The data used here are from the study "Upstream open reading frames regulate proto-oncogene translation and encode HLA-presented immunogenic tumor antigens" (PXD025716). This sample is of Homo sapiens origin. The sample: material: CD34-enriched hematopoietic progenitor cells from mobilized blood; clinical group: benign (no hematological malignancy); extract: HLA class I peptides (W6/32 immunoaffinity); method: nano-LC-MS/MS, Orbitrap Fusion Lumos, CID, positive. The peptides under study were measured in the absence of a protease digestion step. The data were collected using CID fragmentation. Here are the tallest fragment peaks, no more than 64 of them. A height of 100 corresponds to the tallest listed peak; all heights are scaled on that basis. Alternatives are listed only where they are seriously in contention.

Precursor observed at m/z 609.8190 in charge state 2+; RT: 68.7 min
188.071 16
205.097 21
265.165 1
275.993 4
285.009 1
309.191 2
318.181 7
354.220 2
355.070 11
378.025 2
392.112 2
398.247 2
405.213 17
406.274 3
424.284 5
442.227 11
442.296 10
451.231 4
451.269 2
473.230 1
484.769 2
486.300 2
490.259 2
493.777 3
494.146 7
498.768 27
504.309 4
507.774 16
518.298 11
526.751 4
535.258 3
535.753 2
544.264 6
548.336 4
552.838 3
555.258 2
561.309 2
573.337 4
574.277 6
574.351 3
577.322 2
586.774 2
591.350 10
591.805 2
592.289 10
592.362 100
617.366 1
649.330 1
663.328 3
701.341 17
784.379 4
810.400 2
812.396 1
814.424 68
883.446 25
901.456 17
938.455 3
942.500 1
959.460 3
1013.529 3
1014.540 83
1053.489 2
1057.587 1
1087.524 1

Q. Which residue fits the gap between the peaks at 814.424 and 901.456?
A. A residue mass of 87.032, that of serine (S), matches the observed gap of 87.032.

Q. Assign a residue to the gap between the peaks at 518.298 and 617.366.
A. The difference is 99.068, which corresponds to valine (V), residue mass 99.068.

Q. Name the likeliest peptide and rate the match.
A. ARMNEVISLW
Estimated probability: 99%

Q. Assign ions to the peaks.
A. 1014.540 is b9, 814.424 is b7, 498.768 is b9-H2O++, 883.446 is b8-H2O, 205.097 is y1, 405.213 is y3, 901.456 is b8, 701.341 is b6, 507.774 is b9++, 442.227 is b8-H2O++, 518.298 is y4, 318.181 is y2, 451.231 is b8++, 617.366 is y5, 473.230 is b4

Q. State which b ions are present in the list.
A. b4, b6, b7, b8 and b9.

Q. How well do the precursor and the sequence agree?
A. The m/z should be 609.8186 in theory, so the error is +0.6 ppm.